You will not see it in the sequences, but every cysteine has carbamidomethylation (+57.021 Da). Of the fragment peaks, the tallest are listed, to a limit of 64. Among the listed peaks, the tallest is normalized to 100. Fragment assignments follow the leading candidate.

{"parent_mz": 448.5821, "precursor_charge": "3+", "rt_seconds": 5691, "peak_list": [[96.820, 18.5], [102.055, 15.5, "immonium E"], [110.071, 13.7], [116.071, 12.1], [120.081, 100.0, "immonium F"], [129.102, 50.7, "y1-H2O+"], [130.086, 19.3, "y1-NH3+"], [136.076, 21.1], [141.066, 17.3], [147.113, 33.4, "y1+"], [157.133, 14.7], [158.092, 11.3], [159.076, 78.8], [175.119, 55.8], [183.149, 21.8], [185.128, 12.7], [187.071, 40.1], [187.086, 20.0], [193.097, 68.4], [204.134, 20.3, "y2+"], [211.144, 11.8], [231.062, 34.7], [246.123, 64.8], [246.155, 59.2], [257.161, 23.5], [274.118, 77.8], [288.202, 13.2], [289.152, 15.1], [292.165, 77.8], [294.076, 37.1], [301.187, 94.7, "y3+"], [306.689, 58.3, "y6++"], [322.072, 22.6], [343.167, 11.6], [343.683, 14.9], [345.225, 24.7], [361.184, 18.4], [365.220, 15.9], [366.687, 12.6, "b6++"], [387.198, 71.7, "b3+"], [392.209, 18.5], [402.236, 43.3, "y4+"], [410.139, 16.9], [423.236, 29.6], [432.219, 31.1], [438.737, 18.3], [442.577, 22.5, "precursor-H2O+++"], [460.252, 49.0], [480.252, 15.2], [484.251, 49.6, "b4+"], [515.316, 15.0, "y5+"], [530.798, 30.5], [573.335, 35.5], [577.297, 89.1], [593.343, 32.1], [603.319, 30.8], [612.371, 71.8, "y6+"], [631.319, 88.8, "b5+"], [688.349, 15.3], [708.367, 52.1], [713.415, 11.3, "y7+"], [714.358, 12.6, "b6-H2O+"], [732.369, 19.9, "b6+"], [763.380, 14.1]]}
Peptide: RTEPFTPLTPGK
Estimated confidence: near certain, 99%
Other possibilities: n/a
Backbone bonds with an ion: 9 of 11; Observed mass: 1342.724 Da

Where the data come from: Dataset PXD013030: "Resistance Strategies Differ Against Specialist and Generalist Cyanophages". Sample details: organism: Synechococcus; treatment: uninfected. Enzymatic digestion was performed using trypsin. Instrument: Q Exactive, HCD.